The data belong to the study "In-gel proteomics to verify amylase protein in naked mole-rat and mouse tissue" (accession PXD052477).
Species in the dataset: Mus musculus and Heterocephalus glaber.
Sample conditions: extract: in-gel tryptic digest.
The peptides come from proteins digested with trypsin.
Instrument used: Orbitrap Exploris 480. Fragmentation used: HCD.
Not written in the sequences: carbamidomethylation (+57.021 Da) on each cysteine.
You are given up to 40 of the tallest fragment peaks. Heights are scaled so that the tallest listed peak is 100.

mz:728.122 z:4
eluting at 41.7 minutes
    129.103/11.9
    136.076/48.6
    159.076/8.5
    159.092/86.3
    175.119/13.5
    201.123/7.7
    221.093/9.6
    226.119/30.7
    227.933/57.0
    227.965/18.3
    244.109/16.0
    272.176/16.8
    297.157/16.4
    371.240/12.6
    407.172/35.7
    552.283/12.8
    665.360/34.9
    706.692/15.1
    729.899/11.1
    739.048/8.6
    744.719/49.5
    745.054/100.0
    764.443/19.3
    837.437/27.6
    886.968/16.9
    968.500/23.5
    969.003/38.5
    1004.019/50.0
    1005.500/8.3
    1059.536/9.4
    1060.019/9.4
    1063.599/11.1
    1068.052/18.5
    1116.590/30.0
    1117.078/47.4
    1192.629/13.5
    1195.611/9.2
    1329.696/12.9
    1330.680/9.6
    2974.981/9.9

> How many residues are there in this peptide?
The peptide has 25 residues.

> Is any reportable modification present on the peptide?
None.

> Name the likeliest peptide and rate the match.
YGWLSAPQAYVSEKHEGNKVITFER (99%)

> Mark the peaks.
y(1) (175.119), y(3)++ (226.119), y(4) (552.283), y(5) (665.360), y(6) (764.443), y(9) (1063.599), y(10) (1192.629), y(11) (1329.696), y(14)++ (837.437), y(15)++ (886.968), y(16)++ (968.500), y(17)++ (1004.019), y(18)++ (1068.052), y(19)++ (1116.590), y(19)+++ (744.719), y(21)++ (1195.611), b(2) (221.093), b(3) (407.172), y(18)-NH3++ (1059.536), internal SA (159.076), internal LS (201.123), internal GW (244.109), internal APQ (297.157), imm(Y) (136.076), imm(W) (159.092), y(19)+++ isotope (745.054), y(16)++ isotope (969.003)

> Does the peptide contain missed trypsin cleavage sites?
The peptide has 2, after K14 and K19.

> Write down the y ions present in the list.
y1, y3, y4, y5, y6, y9, y10, y11, y14, y15, y16, y17, y18, y19 and y21.